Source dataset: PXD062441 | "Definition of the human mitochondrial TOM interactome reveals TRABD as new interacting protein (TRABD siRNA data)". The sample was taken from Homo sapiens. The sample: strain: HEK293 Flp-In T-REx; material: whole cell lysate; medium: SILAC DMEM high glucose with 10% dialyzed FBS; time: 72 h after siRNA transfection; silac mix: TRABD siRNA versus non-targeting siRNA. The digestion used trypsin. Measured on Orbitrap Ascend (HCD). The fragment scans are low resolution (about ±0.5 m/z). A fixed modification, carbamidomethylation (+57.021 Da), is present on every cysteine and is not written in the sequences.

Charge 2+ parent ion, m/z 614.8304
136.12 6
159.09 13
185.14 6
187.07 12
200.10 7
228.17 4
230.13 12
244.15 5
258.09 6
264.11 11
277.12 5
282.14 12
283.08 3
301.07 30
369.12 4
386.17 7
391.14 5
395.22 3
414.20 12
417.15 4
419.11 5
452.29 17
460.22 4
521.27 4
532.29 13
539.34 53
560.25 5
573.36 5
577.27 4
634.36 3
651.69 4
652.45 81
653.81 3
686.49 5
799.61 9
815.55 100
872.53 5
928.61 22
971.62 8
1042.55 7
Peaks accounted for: y7 at 815.55 | y6 at 652.45 | y5 at 539.34 | b3 at 301.07 | y8 at 928.61 | y4 at 452.29 | a2 at 159.09 | y2 at 282.14 | b4 at 414.20 | b2 at 187.07 | y2-H2O at 264.11 | a4 at 386.17 | y9 at 1042.55 | imm(Y) at 136.12 | y1 at 185.14 | b5-NH3 at 560.25 | b5 at 577.27 | y5-H2O at 521.27 | y6-H2O at 634.36 | y3 at 395.22
Best candidate: DANLYISGLPR[Label:13C(6)15N(4)]
Confidence: confident
Other contenders: none found
Chemical formula: C48[13C]6H87N11[15N]4O17
Calculated monoisotopic mass: 1227.6487 Da
Bonds covered: 9 of 10
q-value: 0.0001
Protein match: ELAV-like protein 1 (ELAVL1, Q15717)
Organism: Homo sapiens
Stretches of unproven order: D1-A2